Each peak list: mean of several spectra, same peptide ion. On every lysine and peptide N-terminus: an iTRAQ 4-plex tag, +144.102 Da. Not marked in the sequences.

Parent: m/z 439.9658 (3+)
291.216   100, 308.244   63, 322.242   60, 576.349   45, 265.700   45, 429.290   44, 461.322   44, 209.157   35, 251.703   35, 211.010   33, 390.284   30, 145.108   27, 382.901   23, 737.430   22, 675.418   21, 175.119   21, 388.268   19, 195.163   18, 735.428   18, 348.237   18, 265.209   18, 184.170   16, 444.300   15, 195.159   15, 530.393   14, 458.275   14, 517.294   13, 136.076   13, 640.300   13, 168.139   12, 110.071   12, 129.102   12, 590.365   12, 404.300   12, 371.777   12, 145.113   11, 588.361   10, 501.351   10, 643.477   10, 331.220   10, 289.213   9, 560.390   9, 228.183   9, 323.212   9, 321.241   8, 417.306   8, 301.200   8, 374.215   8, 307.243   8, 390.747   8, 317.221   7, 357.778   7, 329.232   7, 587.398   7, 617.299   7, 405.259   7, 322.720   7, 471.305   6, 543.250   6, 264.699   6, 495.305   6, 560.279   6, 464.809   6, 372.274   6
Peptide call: KILVDAVK (prob. 99%)
Intensity explained: 46%
Bonds covered: 7 of 7
Assigned peaks: tag ion at 145.11; b1++ at 209.16; b2++ at 265.70; y1 at 291.22; y7+++ at 301.20; b3++ at 322.24; b4++ at 371.78; y2-H2O at 372.27; y2 at 390.28; b1 at 417.31; b5++ at 429.29; y3-NH3 at 444.30; y3 at 461.32; b6++ at 464.81; b2 at 530.39; y4 at 576.35; b3 at 643.48; y5 at 675.42

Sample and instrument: The sample was sourced from Plasmodium falciparum. Frag. method: HCD.